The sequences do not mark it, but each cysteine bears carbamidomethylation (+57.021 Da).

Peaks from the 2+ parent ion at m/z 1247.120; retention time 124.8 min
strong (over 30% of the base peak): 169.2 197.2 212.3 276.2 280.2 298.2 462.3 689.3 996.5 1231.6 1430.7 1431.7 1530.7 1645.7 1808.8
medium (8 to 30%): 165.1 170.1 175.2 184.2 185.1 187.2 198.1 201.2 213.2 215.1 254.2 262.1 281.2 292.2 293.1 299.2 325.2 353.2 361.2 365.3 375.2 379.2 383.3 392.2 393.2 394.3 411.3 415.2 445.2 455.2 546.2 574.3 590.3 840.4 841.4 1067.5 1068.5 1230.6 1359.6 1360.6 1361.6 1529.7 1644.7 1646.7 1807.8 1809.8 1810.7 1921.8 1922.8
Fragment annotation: 996.5 y9; 1430.7 y13; 276.2 b2; 462.3 y4; 1529.7 y14; 1230.6 y11; 175.2 y1; 1644.7 y15; 1359.6 y12; 262.1 y2; 1067.5 y10; 590.3 y5; 1807.8 y16; 361.2 y3; 840.4 y7; 455.2 b4-NH3; 445.2 y4-NH3
ID: M[Oxidation]KPVTLYDVAEYAGVSYQTVSR
Estimated confidence: confident, 99%
Mods: oxidation on M1; Intensity explained: 26%; Bond coverage: 15 of 21; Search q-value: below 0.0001; Observed mass: 2492.225 Da; Order not shown by the fragments: M1-K2, P3-L6, G14-V15, S16-Y17

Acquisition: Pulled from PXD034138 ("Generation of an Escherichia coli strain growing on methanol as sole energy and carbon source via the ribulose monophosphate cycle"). The sample was prepared from Escherichia coli. Sample details: material: cells. Protease: trypsin. What were the spectra measured on? Orbitrap Fusion Lumos. MS2 resolution: low (0.5 m/z tolerance).